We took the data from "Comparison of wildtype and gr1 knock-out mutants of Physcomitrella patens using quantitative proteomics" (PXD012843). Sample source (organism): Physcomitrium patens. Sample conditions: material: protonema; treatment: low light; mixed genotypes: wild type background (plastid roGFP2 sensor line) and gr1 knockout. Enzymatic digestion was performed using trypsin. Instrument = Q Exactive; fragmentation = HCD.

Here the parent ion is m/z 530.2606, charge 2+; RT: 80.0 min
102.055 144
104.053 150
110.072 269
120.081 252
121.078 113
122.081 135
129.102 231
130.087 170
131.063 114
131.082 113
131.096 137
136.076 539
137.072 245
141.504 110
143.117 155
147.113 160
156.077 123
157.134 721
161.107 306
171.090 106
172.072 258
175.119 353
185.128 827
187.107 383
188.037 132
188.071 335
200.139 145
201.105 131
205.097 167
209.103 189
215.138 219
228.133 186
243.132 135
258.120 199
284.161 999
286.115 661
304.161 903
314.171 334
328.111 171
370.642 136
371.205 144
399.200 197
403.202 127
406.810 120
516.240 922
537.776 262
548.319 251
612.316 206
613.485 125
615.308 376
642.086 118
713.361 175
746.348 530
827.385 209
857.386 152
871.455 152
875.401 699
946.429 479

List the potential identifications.
IAEMVPDER
ID confidence: confident
Next best: none found

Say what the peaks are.
175.119 = y1, 304.161 = y2, 516.240 = y4, 615.308 = y5, 746.348 = y6, 946.429 = y8, 185.128 = b2, 314.171 = b3, 857.386 = y7-H2O, 157.134 = a2, 102.055 = immonium E, 104.053 = immonium M